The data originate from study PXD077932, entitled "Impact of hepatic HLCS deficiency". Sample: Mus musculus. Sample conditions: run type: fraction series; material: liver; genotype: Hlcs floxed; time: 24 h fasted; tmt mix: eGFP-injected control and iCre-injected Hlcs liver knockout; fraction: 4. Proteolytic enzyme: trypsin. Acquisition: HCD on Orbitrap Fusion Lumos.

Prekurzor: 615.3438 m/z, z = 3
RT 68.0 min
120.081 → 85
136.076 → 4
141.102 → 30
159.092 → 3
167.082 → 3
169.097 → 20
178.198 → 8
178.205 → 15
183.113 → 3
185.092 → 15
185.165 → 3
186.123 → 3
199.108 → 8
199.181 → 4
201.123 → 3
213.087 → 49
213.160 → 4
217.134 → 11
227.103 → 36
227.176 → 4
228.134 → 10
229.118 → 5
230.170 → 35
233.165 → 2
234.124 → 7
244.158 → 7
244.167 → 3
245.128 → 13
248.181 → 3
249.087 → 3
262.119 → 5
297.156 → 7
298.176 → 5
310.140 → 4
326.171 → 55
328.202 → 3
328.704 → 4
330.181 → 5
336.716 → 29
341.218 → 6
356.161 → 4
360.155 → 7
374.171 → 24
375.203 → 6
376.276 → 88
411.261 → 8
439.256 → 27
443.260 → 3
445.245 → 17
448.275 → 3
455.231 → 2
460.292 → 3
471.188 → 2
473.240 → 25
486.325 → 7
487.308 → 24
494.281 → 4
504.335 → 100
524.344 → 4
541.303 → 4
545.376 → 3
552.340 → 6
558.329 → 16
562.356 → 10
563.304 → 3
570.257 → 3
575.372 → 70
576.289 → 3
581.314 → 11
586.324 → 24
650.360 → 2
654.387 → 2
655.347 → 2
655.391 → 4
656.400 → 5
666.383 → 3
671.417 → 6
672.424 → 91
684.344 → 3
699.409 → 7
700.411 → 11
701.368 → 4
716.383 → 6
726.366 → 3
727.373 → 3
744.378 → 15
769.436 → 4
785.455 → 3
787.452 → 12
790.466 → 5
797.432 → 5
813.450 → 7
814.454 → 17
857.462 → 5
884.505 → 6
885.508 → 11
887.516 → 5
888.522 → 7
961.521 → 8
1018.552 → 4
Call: FPEVIINFPDPAQK(+229.16)
Confidence: 0.99
Other candidates: none
Modified residues: a TMT 6/10/11-plex tag on K14; Elemental formula: C85[13C]4H135N18[15N]O23; Theoretical neutral mass: 1843.0083 Da; Matched intensity: 80%; Bond coverage: 12 of 13; Protein: Vigilin (Hdlbp, Q8VDJ3); Position in protein: 537-550; Protein's organism: Mus musculus; Order not shown by the fragments: F1-P2
Peak labels:
m/z 120.081: imm. F
m/z 141.102: int. PA-CO
m/z 169.097: int. PA
m/z 185.092: int. PD-CO
m/z 185.165: int. VI-CO
m/z 199.108: int. PE-CO
m/z 199.181: int. II-CO
m/z 201.123: int. EV-CO
m/z 213.087: int. PD
m/z 213.160: int. VI
m/z 217.134: a2+
m/z 227.103: int. PE
m/z 227.176: int. II
m/z 228.134: int. IN
m/z 229.118: int. EV
m/z 230.170: tag ion
m/z 234.124: int. NF-CO
m/z 244.158: y2-NH3++
m/z 245.128: b2+
m/z 262.119: int. NF
m/z 297.156: int. PAQ
m/z 310.140: int. PDP
m/z 326.171: int. PEV
m/z 328.202: y4-NH3++
m/z 336.716: y4++
m/z 341.218: int. IIN
m/z 356.161: b3-H2O+
m/z 360.155: int. FPD
m/z 374.171: b3+
m/z 375.203: int. INF
m/z 376.276: y1+
m/z 439.256: int. PEVI
m/z 445.245: a4+
m/z 455.231: b4-H2O+
m/z 473.240: b4+
m/z 486.325: y2-H2O+
m/z 487.308: y2-NH3+
m/z 504.335: y2+
m/z 552.340: int. PEVII
m/z 558.329: a5+
m/z 575.372: y3+
m/z 586.324: b5+
m/z 666.383: int. PEVIIN
m/z 671.417: a6+
m/z 672.424: y4+
m/z 699.409: b6+
m/z 769.436: y5-H2O+
m/z 785.455: a7+
m/z 787.452: y5+
m/z 813.450: b7+
m/z 884.505: y6+